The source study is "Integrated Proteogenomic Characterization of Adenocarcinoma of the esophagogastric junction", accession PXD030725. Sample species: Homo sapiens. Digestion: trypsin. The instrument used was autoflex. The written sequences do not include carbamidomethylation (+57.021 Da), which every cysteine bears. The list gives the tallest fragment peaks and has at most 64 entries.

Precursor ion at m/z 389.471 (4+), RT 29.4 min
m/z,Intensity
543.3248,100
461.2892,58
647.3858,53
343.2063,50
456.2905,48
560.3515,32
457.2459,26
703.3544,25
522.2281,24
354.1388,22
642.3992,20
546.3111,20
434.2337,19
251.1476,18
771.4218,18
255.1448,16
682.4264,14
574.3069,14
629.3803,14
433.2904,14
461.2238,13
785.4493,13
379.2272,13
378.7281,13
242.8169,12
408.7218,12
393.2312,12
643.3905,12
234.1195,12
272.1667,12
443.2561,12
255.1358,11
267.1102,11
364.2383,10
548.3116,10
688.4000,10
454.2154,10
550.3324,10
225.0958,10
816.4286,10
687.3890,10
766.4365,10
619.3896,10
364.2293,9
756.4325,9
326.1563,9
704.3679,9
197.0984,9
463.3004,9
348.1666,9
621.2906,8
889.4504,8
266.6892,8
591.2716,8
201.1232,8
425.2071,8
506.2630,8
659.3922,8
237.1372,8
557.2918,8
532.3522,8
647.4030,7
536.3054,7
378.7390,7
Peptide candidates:
1. PILHVSHEVSIAPR (0.99)
Formula: C70H115N21O19; Calculated monoisotopic mass: 1553.8678 Da; Explained intensity: 55%; Bond coverage: 9 of 13; Protein's organism: Homo sapiens; Measured neutral mass: 1553.855 Da; Stretches of unproven order: P1-H4, P13-R14
What each peak is: 201.1232 is int. SI | 225.0958 is int. SH | 251.1476 is int. LH | 255.1448 is y2-NH3 | 272.1667 is y2 | 343.2063 is y3 | 354.1388 is int. SHE | 364.2293 is int. ILH | 433.2904 is a4 | 456.2905 is y4 | 457.2459 is b8 2+ | 461.2238 is int. HVSH | 461.2892 is b4 | 463.3004 is int. ILHV | 543.3248 is y5 | 560.3515 is b5 | 619.3896 is a6 | 629.3803 is b6-H2O | 642.3992 is y6 | 647.3858 is b6 | 766.4365 is b7-H2O | 771.4218 is y7